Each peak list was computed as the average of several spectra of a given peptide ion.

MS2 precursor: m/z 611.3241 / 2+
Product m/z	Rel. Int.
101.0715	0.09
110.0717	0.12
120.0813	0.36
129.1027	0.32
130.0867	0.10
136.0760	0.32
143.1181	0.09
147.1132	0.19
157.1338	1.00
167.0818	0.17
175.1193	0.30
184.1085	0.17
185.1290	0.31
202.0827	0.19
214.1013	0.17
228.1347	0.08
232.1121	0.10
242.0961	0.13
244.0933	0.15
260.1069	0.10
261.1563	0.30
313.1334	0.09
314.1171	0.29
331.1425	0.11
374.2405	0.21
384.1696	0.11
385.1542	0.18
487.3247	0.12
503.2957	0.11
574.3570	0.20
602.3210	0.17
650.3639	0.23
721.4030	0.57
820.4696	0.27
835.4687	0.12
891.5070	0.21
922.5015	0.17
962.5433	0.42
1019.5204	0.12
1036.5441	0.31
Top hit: QMAAVAFASVAR
Confidence in the match: firm, 99%
PTMs: none | Chemical formula: C53H88N16O15S | Organism: Escherichia coli | Order not shown by the fragments: Q1-M2, A8-A11
Assignments: y1 +R = 175.1193 | y5 = 503.2957 | y6 +F = 650.3639 | y7 +A = 721.4030 | y8 +V = 820.4696 | y9 +A = 891.5070 | y10 +A = 962.5433 | b2 +QM = 260.1069 | b3 +A = 331.1425 | b2-H2O = 242.0961 | b3-H2O = 313.1334 | b3-NH3 = 314.1171 | b4-H2O = 384.1696 | b4-NH3 = 385.1542 | a1 = 101.0715 | a2 = 232.1121 | parent-H2O(2+) = 602.3210 | F immonium = 120.0813

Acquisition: Sample species: Escherichia coli. Dissociation method: HCD.